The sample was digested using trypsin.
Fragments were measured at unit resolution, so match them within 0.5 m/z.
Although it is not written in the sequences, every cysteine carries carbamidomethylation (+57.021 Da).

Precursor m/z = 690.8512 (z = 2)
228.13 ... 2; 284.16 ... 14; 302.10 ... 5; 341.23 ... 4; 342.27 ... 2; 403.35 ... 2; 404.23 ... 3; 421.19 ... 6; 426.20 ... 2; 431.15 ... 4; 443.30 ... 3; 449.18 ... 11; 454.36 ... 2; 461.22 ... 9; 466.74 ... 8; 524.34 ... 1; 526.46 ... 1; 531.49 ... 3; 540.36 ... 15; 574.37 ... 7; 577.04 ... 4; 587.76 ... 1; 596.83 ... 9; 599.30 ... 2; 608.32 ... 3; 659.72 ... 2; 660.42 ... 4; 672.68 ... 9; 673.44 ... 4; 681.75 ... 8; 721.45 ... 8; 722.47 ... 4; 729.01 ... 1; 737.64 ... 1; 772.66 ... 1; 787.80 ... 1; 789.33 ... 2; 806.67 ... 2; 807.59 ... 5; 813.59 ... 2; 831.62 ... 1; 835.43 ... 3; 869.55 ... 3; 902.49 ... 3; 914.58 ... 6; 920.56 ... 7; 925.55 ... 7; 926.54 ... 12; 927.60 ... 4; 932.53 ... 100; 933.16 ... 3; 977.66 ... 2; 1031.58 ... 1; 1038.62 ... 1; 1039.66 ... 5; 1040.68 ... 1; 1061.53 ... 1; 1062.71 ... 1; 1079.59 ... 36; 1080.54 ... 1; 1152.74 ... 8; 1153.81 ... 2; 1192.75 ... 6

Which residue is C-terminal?
F (phenylalanine).

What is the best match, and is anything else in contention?
STIFPNFIGHTF
Estimated confidence: confident, 99%

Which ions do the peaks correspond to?
y8 932.53
y9 1079.59
y9 2+ 540.36
b3-H2O 284.16
b4 449.18
y10 2+ 596.83
y4 461.22
y8 2+ 466.74
y6 721.45
y5 574.37
b8 920.56
y8-H2O 914.58
y10 1192.75
b7 807.59
b3 302.10
y6 M+1 722.47
b6 660.42
y7 835.43
y3 404.23
b8-H2O 902.49
y4-H2O 443.30
b9 977.66
y9 M+1 1080.54

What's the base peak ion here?
The signal at m/z 932.53 corresponds to y8, namely the last 8 residues (PNFIGHTF), charge 1+.

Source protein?
Small ribosomal subunit protein uS19 (rpsS, A6QJ88), residues 38 to 49.

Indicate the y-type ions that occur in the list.
y3, y4, y5, y6, y7, y8, y9 and y10.